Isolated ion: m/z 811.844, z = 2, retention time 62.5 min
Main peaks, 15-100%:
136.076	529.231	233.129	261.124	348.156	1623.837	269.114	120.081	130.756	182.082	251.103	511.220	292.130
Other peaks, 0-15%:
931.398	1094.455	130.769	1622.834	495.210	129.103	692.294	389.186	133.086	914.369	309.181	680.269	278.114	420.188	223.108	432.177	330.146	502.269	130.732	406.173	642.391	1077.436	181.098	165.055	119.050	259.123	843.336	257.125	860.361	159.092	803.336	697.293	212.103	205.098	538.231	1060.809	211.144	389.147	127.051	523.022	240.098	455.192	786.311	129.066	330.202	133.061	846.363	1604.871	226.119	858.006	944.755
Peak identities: 182.082: y1, 269.114: y2, 432.177: y3, 529.231: y4, 692.294: y5, 292.130: b2, 420.188: b3, 697.293: b5, 860.361: b6, 931.398: b7, 1094.455: b8, 251.103: y2-18, 511.220: y4-18, 680.269: b5-17, 843.336: b6-17, 914.369: b7-17, 1077.436: b8-17, 803.336: precursor-17^2, 233.129: int YP-28, 257.125: int QQ, 261.124: int YP, 278.114: int YN, 330.146: int PYS-18, 348.156: int PYS, 406.173: int QYN, 136.076: imm Y
Potential peptides:
#1 YQQYNYAYPYSY [0.99]
PTMs: none
Bond coverage: 9 of 11
Protein: Leukocyte receptor cluster member 8 (LENG8, Q96PV6)
Measured neutral mass: 1621.673 Da

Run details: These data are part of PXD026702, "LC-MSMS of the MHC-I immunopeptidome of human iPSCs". The sample material stems from Homo sapiens. The study profiles MHC class I-presented peptides of human induced pluripotent stem cells to find pluripotency-associated peptides that could serve as shared tumor-specific antigens. Three iPSC lines were analysed either untreated or after interferon gamma treatment to raise MHC-I levels, each in two technical injections. Experimental condition: strain: Fibro-iPSC; material: cells; treatment: untreated; extract: MHC class I immunoprecipitation (W6/32). No protease was added before measurement. Acquired on Q Exactive HF.